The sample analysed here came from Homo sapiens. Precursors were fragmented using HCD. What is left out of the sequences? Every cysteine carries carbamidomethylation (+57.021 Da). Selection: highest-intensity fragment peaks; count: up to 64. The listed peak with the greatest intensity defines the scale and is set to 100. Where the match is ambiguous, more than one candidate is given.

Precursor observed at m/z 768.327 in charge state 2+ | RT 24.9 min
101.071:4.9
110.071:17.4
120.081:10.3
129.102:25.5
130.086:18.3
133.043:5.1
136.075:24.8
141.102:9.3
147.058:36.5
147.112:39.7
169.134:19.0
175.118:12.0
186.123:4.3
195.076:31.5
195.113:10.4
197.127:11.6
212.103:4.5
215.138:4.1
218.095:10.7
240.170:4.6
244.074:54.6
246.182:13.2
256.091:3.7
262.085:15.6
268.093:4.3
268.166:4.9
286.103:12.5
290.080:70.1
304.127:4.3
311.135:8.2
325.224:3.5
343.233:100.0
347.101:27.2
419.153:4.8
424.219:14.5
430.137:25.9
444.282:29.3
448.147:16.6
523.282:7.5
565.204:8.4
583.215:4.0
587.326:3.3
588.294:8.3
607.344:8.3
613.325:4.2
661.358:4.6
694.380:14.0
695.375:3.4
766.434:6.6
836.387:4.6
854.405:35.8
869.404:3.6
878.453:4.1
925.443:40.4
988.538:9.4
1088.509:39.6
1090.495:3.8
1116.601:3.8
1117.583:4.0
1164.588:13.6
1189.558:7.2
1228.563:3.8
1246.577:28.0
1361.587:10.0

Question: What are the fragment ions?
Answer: 129.102: y1-18 | 130.086: y1-17 | 133.043: immonium C(cam) | 136.075: immonium Y | 147.058: a1 | 147.112: y1 | 169.134: internal PV-28 | 197.127: internal PV | 246.182: y2 | 262.085: a2 | 290.080: b2 | 325.224: y3-18 | 343.233: y3 | 347.101: b3 | 430.137: b4-18 | 444.282: y4 | 448.147: b4 | 607.344: y5 | 694.380: y6 | 836.387: y7-18 | 854.405: y7 | 925.443: y8 | 1088.509: y9 | 1189.558: y10 | 1228.563: y11-18 | 1246.577: y11 | 1361.587: y12

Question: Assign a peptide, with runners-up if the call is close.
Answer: {"(+43.01)-MDGTYACSYTPVK": "confident"}

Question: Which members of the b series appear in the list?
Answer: b2, b3 and b4.

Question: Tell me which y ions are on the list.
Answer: y1, y2, y3, y4, y5, y6, y7, y8, y9, y10, y11 and y12.

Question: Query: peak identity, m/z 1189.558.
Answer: m/z 1189.558 is identified as y10, representing the last 10 residues (TYACSYTPVK), charge 1+.

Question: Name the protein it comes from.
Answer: Filamin-B (FLNB, O75369), residues 700 to 712.